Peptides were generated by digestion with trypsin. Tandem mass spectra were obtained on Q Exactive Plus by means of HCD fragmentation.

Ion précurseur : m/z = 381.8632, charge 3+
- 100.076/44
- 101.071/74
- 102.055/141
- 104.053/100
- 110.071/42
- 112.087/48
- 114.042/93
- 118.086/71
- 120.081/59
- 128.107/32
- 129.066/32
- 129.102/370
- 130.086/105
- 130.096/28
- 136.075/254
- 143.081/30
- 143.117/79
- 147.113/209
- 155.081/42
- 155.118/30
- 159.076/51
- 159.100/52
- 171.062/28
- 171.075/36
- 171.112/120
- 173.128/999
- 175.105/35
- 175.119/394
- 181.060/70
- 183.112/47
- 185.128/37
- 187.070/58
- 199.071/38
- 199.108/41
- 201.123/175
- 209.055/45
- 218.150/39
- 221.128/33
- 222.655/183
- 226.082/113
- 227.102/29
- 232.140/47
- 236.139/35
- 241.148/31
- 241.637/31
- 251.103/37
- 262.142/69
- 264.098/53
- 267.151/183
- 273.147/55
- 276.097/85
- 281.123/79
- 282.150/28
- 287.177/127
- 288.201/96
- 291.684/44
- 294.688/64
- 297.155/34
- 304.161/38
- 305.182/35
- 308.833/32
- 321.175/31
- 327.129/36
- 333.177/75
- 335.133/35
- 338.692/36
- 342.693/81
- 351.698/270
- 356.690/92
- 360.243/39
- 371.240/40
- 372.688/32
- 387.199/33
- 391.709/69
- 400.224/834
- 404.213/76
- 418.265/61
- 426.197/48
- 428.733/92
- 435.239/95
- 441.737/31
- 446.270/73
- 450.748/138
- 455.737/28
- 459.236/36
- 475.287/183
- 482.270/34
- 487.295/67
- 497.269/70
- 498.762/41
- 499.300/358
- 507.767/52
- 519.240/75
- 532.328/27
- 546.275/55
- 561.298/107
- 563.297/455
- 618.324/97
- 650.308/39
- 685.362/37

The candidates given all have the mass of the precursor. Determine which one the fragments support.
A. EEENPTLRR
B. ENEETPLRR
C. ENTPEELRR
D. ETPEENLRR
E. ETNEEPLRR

Option C.

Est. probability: 0.99
Marked peaks: 102.055 [a1]; 112.087 [imm R-NH3]; 175.119 [y1]; 222.655 [y3²⁺]; 226.082 [b2-H2O]; 267.151 [y6³⁺]; 287.177 [y4²⁺]; 327.129 [b3-H2O]; 342.693 [y5-H2O²⁺]; 351.698 [y5²⁺]; 391.709 [y6-NH3²⁺]; 400.224 [y6²⁺]; 450.748 [y7²⁺]; 498.762 [y8-H2O²⁺]; 507.767 [y8²⁺]; 685.362 [y5-NH3]